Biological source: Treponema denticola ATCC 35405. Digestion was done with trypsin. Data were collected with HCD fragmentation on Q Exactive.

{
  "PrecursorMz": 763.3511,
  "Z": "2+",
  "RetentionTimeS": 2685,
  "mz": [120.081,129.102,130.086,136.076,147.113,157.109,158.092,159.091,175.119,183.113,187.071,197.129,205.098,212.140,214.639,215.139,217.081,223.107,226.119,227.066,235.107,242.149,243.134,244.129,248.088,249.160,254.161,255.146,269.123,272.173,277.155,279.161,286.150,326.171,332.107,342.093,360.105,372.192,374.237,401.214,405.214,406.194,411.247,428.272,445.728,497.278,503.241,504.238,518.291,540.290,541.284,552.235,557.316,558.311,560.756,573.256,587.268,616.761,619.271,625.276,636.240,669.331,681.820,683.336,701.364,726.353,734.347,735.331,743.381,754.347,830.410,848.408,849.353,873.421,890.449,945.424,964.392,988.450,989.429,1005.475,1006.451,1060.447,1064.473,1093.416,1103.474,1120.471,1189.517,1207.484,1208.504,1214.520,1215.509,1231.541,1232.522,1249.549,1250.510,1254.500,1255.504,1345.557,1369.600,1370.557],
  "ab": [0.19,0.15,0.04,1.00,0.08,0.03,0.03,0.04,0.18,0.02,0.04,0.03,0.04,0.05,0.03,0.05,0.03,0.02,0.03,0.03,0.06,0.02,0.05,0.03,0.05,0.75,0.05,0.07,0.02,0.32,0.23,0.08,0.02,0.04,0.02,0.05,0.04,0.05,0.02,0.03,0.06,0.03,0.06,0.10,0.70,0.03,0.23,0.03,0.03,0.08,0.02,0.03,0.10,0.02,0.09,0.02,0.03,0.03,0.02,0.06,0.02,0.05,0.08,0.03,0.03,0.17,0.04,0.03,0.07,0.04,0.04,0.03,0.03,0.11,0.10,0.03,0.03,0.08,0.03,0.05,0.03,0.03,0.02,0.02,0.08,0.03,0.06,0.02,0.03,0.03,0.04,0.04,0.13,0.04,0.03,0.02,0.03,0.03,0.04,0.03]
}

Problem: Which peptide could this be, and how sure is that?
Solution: YLEDDFGEERPR [very high, 99%]

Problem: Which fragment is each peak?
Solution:
Imm-F: 120.081
Imm-Y: 136.076
y1-H2O+: 157.109
y1-NH3+: 158.092
y1+: 175.119
int(GE): 187.071
int(FG): 205.098
int(LE-CO): 215.139
int(LE): 243.134
a2+: 249.160
y2-H2O+: 254.161
y2-NH3+: 255.146
y2+: 272.173
b2+: 277.155
int(ER): 286.150
int(EDD-H2O): 342.093
int(EDD): 360.105
y6++: 372.192
b3+: 406.194
y3-NH3+: 411.247
y3+: 428.272
y7++: 445.728
y8++: 503.241
y4-NH3+: 540.290
y4+: 557.316
y9++: 560.756
y10-NH3++: 616.761
y10++: 625.276
y5-NH3+: 669.331
y11++: 681.820
y6-NH3+: 726.353
y6+: 743.381
precursor-H2O++: 754.347
y7-NH3+: 873.421
y7+: 890.449
y8-NH3+: 988.450
y8+: 1005.475
y9-NH3+: 1103.474
y10-H2O+: 1231.541
y10-NH3+: 1232.522
y10+: 1249.549

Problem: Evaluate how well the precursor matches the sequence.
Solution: Since the calculated m/z is 763.3495, the error works out to +2.1 ppm.

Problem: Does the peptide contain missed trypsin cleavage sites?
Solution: Zero missed sites.

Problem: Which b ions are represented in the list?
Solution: b2 and b3.